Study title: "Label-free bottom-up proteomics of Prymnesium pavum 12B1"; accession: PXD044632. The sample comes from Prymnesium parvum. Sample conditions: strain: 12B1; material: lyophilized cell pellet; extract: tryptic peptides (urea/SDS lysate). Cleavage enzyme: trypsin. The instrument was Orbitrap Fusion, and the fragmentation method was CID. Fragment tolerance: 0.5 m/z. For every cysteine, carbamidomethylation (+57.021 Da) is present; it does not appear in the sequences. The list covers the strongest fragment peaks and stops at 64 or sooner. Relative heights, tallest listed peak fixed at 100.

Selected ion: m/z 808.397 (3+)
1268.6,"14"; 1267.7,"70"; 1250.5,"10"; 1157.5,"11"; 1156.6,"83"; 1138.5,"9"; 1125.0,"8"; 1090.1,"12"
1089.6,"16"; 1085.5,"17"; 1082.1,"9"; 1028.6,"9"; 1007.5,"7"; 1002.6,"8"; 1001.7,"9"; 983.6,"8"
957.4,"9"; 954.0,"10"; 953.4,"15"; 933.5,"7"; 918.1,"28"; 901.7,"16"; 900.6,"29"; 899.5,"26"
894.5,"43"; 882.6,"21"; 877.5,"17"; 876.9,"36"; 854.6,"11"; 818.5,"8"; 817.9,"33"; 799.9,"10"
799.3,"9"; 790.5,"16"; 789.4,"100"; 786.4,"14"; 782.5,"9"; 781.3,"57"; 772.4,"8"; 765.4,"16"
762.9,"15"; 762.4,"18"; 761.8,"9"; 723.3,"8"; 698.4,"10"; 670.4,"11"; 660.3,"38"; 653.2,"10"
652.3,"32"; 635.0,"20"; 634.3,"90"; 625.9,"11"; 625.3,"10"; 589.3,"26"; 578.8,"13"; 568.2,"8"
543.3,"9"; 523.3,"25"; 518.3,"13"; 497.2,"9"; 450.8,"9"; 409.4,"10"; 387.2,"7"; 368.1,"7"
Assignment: FIDAAAAEPAAGAPYLLEENYAR
Probability correct: 99%
Molecular formula: C110H163N27O35
Calculated mass: 2422.1805 Da
Share of listed intensity explained: 70%
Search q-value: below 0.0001
From protein: DUF3419 family protein (AB1Y20_011509, A0AB34IK01)
Organism: Prymnesium parvum
Fragment annotation: 523.3: y4, 652.3: y5, 781.3: y6, 894.5: y7, 1007.5: y8, 1267.7: y10, 698.4: y12^2+, 817.9: y15^2+, 882.6: y16^2+, 918.1: y17^2+, 953.4: y18^2+, 1082.1: y21^2+, 518.3: b5, 589.3: b6, 660.3: b7, 789.4: b8, 957.4: b10, 1028.6: b11, 1085.5: b12, 543.3: b12^2+, 1156.6: b13, 578.8: b13^2+, 765.4: b16^2+, 1089.6: b21^2+, 1125.0: b22^2+, 772.4: b8-NH3, 634.3: y10^2+ or y5-H2O, 877.5: b18-H2O^2+ or y7-NH3, 1138.5: y22^2+ or b13-H2O, 653.2: y5 isotope, 782.5: y6 isotope, 790.5: b8 isotope, 1157.5: b13 isotope, 1268.6: y10 isotope